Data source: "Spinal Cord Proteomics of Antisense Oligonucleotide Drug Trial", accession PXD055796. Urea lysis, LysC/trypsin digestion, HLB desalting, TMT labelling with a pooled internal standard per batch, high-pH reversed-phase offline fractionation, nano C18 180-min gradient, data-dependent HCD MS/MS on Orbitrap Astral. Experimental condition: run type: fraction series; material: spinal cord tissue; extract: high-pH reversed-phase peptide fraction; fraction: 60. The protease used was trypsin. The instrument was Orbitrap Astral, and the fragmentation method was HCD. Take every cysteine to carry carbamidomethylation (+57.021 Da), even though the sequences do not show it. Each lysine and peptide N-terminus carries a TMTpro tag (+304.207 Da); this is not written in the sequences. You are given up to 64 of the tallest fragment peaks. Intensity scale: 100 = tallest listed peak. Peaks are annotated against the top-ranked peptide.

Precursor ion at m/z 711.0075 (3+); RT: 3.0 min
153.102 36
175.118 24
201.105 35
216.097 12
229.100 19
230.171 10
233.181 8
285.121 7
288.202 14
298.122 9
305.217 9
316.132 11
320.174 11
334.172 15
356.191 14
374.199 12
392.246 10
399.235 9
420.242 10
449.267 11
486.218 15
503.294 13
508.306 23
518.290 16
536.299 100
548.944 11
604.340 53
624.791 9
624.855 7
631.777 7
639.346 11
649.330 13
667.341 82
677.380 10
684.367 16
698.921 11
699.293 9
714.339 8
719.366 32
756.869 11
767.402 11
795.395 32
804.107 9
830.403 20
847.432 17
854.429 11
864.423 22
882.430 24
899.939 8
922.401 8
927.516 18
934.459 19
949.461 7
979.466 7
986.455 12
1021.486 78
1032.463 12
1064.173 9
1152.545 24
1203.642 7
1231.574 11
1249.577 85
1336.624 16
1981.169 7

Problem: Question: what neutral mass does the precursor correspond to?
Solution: Neutral mass = 3 × (m/z − 1.00728) = 2130.001 Da.

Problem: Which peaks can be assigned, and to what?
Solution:
175.118,y1+ +R
288.202,y2+ +L
503.294,y4+ +SQ
604.340,y5+ +T
719.366,y6+ +D
847.432,y7+ +Q
934.459,y8+ +S
1021.486,y9+ +S
1152.545,y10+ +M
1249.577,y11+ +P
1336.624,y12+ +S
392.246,b1+ +S
449.267,b2+ +G
536.299,b3+ +S
667.341,b4+ +M
795.395,b5+ +Q
882.430,b6+ +S
399.235,y3-NH3+
830.403,y7-NH3+
1231.574,y11-H2O+
518.290,b3-H2O+
649.330,b4-H2O+
864.423,b6-H2O+
508.306,a3+
639.346,a4+
767.402,a5+
854.429,a6+
201.105,int(PM-CO)
216.097,int(QS)
229.100,int(PM)
298.122,int(SPM-H2O)
316.132,int(SPM)

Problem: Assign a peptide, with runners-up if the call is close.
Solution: SGSMQSPMSSQDTSQLR
Match confidence: confident